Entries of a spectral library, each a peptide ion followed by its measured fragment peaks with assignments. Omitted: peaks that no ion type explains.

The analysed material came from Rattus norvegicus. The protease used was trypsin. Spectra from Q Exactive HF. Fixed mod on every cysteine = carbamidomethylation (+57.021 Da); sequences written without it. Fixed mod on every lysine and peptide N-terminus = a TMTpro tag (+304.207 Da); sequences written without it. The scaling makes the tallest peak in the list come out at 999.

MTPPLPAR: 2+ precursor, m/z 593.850
112.087[19] <immonium R-17>
158.092[29] <y1-17>
175.119[217] <y1>
229.129[26] <y2-17>
305.214[59] <tag ion>
308.197[68] <int. PPL>
326.182[174] <y3-17>
343.209[81] <y3>
408.260[45] <a1>
409.244[18] <int. TPPL>
436.255[138] <b1>
476.287[29] <int. PPLPA>
509.308[23] <a2>
519.292[56] <b2-18>
537.302[257] <b2>
553.346[31] <y5>
606.359[18] <a3>
616.345[51] <b3-18>
633.372[190] <y6-17>
634.355[20] <b3>
650.399[285] <y6>
734.418[18] <y7-17>
751.447[92] <y7>
816.497[60] <a5>
844.492[120] <b5>
1186.694[999] <precursor>
How sure: high

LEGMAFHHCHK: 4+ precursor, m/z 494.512
110.071[894] <immonium H>
120.081[302] <immonium F>
161.074[34] <int. GM-28>
189.069[28] <int. GM>
247.130[37] <int. HH-28>
257.140[26] <int. FH-28>
270.102[35] <int. HC-28>
275.125[119] <int. HH>
285.135[88] <int. FH>
298.097[156] <int. HC>
305.214[397] <tag ion>
356.172[116] <int. AFH>
390.304[210] <a1>
418.298[703] <b1>
422.193[56] <int. FHH>
435.156[31] <int. HHC>
451.320[430] <y1>
519.346[80] <a2>
547.341[293] <b2>
576.367[27] <a3>
586.351[39] <b3-18>
588.379[427] <y2>
604.362[999] <b3>
707.408[117] <a4>
717.394[23] <b4-18>
731.383[39] <y3-17>
735.403[360] <b4>
748.409[494] <y3>
778.444[26] <a5>
806.440[244] <b5>
885.468[673] <y4>
925.513[25] <a6>
953.508[125] <b6>
1022.527[495] <y5>
1062.573[28] <a7>
1090.568[78] <b7>
1169.595[313] <y6>
1240.632[531] <y7>
1359.661[37] <a9>
1371.674[80] <y8>
1387.656[28] <b9>
1428.695[238] <y9>
1539.724[96] <y10-18>
1557.736[70] <y10>
1975.023[24] <precursor>
How sure: high

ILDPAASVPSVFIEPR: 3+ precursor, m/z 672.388
141.102[23] <int. PA-28>
157.097[24] <int. PS-28>
167.081[25] <int. PS-18>
169.097[29] <int. PA>
175.119[19] <y1>
185.092[43] <int. PS>
229.118[12] <int. LD>
240.134[15] <int. PAA>
255.145[32] <y2-17>
266.150[36] <int. SVP-18>
272.172[177] <y2>
284.160[33] <int. SVP>
305.214[14] <tag ion>
390.304[20] <a1>
401.214[15] <y3>
418.298[82] <b1>
431.229[36] <int. PSVF>
514.298[29] <y4>
531.382[69] <b2>
544.312[12] <int. PSVFI>
646.409[942] <b3>
661.367[100] <y5>
743.462[229] <b4>
760.435[62] <y6>
786.504[11] <a5>
814.499[177] <b5>
847.467[109] <y7>
885.536[60] <b6>
926.504[40] <y8-18>
944.520[999] <y8>
954.558[255] <b7-18>
972.568[65] <b7>
1043.582[19] <y9>
1053.626[21] <b8-18>
1130.621[48] <y10>
1201.659[22] <y11>
How sure: high

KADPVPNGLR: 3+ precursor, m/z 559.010
158.092[11] <y1-17>
175.119[76] <y1>
212.103[15] <int. PN>
269.125[25] <int. PNG>
305.214[25] <tag ion>
345.224[12] <y3>
382.208[17] <int. PNGL>
442.241[16] <y4-17>
539.293[68] <y5-17>
556.320[87] <y5>
709.522[13] <a1>
735.414[44] <y7-17>
737.516[13] <b1>
752.441[999] <y7>
808.554[15] <b2>
867.469[18] <y8>
923.580[270] <b3>
938.503[37] <y9>
1020.631[23] <b4>
1091.708[33] <a5>
1119.701[84] <b5>
1387.825[20] <b8>
1675.014[286] <precursor>
How sure: high